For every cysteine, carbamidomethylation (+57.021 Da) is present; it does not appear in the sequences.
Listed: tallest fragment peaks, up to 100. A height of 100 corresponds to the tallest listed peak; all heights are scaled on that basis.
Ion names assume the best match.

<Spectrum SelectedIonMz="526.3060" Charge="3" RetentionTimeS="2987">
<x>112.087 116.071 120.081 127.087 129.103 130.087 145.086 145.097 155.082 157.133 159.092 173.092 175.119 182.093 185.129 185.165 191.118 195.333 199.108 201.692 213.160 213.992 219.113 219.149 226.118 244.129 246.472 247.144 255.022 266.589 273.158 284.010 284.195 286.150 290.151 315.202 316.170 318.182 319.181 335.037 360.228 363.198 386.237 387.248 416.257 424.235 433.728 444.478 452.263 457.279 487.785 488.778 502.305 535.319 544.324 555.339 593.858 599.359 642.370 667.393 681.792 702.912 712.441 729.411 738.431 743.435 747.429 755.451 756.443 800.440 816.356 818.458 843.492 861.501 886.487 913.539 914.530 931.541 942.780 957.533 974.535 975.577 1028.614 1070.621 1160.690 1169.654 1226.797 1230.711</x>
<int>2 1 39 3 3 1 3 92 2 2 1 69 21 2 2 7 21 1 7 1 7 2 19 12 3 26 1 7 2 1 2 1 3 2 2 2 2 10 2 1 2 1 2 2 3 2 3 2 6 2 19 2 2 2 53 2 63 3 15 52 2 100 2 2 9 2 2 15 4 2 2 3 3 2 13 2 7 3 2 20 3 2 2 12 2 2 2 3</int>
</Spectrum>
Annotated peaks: 416.257 y4+ | 452.263 y8++ | 487.785 y9++ | 544.324 y10++ | 593.858 y11++ | 667.393 y12++ | 702.912 y13++ | 738.431 y14++ | 173.092 b2+ | 244.129 b3+ | 185.129 y2-H2O+ | 555.339 y5-NH3+ | 642.370 y6-NH3+ | 755.451 y7-NH3+ | 886.487 y8-NH3+ | 957.533 y9-NH3+ | 1070.621 y10-NH3+ | 535.319 y10-H2O++ | 155.082 b2-H2O+ | 226.118 b3-H2O+ | 145.097 a2+ | 185.165 internal-VL-CO | 191.118 internal-AF-CO | 213.160 internal-VL | 219.113 internal-AF | 247.144 internal-FV | 290.151 internal-AAF | 316.170 internal-LAM | 318.182 internal-AFV | 112.087 imm. R-NH3 | 120.081 imm. F
Proposed peptide: TAAFVLAMLSRVNAL 70%

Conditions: The sample was taken from Homo sapiens. These are HCD spectra.